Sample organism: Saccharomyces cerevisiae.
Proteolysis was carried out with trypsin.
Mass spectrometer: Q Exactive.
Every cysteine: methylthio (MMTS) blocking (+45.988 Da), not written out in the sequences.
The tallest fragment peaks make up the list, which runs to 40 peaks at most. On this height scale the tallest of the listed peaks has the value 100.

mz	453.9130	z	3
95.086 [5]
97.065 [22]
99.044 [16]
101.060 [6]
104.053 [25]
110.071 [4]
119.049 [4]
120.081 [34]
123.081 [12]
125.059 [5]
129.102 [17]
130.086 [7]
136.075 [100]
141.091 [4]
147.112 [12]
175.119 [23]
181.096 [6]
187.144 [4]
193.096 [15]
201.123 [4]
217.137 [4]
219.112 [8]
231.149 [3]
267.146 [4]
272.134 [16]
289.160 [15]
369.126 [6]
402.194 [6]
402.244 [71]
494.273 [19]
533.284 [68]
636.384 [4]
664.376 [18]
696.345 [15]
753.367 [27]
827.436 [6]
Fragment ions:
| m/z | ion |
|---|---|
| 175.119 | y(1) |
| 289.160 | y(2) |
| 402.244 | y(3) |
| 533.284 | y(4) |
| 267.146 | y(4)^2 |
| 696.345 | y(5) |
| 753.367 | y(6) |
| 494.273 | b(4) |
| 664.376 | b(6) |
| 827.436 | b(7) |
| 272.134 | y(2)-NH3 |
| 636.384 | a(6) |
| 219.112 | int. AF |
| 104.053 | imm(M) |
| 120.081 | imm(F) |
| 136.075 | imm(Y) |
Shortlist:
#1 KAFFLGYMINR | 99%
Mods: none | Formula: C65H98N16O14S | Monoisotopic mass: 1358.7169 Da | Precursor mass error: +0.2 ppm | Intensity explained: 73% | From protein: DNA-directed RNA polymerase II subunit RPB2 (RPB2, P08518) | Protein positions: 374-384 | Organism: Saccharomyces cerevisiae | Order not fixed by the main ion series: K1-F4